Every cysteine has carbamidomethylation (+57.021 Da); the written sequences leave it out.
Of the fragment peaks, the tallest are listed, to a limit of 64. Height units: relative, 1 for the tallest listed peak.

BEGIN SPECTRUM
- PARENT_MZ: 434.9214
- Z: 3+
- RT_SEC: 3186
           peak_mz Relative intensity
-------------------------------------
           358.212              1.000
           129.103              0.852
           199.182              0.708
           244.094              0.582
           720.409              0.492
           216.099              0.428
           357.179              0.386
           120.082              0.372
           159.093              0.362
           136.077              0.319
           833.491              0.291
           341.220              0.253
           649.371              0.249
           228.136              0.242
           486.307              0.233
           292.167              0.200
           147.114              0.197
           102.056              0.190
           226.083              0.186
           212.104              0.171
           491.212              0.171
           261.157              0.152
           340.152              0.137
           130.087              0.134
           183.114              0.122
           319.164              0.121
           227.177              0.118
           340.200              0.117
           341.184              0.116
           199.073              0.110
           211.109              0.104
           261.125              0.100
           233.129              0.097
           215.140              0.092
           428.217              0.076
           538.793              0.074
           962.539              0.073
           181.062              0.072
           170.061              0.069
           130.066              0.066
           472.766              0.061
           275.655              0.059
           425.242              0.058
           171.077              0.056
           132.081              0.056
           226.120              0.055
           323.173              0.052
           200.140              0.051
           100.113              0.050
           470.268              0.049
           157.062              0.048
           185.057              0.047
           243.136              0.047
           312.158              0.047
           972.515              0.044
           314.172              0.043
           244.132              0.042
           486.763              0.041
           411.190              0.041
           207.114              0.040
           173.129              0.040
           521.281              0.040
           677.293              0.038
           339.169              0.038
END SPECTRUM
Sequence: LLNELAYKPNK
Confidence in the match: confident, 99%
Competing matches: none found
Mods: none; Elemental formula: C60H99N15O17; Precursor error: +6.2 ppm; Source protein: Cytochrome c oxidase subunit (COX13, Q5ALV9); Position in protein: 23-33; Observed mass: 1301.742 Da
Fragment matches: 147.114: y1, 261.157: y2, 358.212: y3, 486.307: y4, 649.371: y5, 720.409: y6, 833.491: y7, 962.539: y8, 538.793: y9++, 227.177: b2, 341.220: b3, 470.268: b4, 129.103: y1-H2O, 130.087: y1-NH3, 244.132: y2-NH3, 340.200: y3-H2O, 341.184: y3-NH3, 472.766: y8-H2O++, 199.182: a2, 200.140: int LN-CO, 212.104: int PN, 215.140: int EL-CO, 216.099: int NE-CO, 226.083: int NE-H2O, 228.136: int LN, 243.136: int EL, 244.094: int NE, 292.167: int YK, 314.172: int ELA, 339.169: int LNE-H2O, 357.179: int LNE, 428.217: int NELA, 102.056: imm. E, 136.077: imm. Y

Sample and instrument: Sample origin: Candida albicans. The sample: material: isolated mitochondria; extract: FASP trypsin digest. For digestion, trypsin was used. Run on LTQ Orbitrap Elite, fragmented with HCD.